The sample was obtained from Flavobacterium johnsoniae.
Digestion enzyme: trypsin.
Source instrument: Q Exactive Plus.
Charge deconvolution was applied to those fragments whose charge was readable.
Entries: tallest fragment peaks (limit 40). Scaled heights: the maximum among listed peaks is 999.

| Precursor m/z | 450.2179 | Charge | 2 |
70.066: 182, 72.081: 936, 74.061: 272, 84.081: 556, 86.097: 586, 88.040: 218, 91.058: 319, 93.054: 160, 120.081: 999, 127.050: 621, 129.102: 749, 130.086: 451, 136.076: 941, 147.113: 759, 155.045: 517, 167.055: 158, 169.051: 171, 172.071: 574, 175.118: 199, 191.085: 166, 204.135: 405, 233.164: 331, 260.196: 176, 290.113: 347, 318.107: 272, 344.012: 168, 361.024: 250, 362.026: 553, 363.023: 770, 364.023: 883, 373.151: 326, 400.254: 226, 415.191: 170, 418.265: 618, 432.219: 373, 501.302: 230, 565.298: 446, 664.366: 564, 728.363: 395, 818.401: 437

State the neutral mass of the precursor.
Mass (neutral) 898.421 Da, computed as (m/z − 1.00728) × 2.

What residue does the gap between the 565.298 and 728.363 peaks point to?
It works out to 163.065, which fits tyrosine (Y) (residue mass 163.063).

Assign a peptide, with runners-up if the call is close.
GNYM(+15.99)GTLK (near certain, 99%)

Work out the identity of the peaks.
136.08 = imm(Y); 147.11 = y1; 129.10 = y1-H2O; 418.27 = y4; 86.10 = imm(L/I); 172.07 = b2; 664.37 = y6-CH4SO; 84.08 = imm(K-NH3); 155.05 = b2-NH3; 130.09 = y1-NH3; 565.30 = y5; 728.36 = y6; 74.06 = imm(T); 318.11 = b3-NH3; 501.30 = y5-CH4SO; 400.25 = y4-H2O; 260.20 = y2

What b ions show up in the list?
b2.

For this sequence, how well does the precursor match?
The mass error is -0.7 ppm, as the calculated m/z is 450.2182.

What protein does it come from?
Xaa-Pro aminopeptidase (SAMN05444388_103261, A0A1M5KY96), residues 387 to 394.